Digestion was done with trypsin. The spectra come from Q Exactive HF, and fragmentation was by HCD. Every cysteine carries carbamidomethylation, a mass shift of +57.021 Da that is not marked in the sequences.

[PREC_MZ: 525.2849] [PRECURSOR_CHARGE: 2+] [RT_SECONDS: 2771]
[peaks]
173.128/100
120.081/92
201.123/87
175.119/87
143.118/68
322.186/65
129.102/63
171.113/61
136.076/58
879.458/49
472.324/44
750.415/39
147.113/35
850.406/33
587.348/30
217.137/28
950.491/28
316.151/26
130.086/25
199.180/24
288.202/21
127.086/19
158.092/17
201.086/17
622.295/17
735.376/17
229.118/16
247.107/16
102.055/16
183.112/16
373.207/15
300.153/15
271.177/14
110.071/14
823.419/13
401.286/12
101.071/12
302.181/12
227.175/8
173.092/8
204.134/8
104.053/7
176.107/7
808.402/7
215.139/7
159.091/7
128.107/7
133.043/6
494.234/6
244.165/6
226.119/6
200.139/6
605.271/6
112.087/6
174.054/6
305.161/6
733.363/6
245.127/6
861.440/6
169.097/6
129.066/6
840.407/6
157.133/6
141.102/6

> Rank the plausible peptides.
VAEYDAILR (99%)

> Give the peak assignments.
mz,ion
175.119,y1
288.202,y2
401.286,y3
472.324,y4
587.348,y5
750.415,y6
879.458,y7
950.491,y8
171.113,b2
300.153,b3
158.092,y1-NH3
271.177,y2-NH3
861.440,y7-H2O
143.118,a2
102.055,imm E
112.087,imm R-NH3
136.076,imm Y

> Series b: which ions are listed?
b2 and b3.

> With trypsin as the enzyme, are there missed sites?
Missed sites: 0.

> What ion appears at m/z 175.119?
What appears at m/z 175.119 is y1, namely the last residue (R), charge 1+.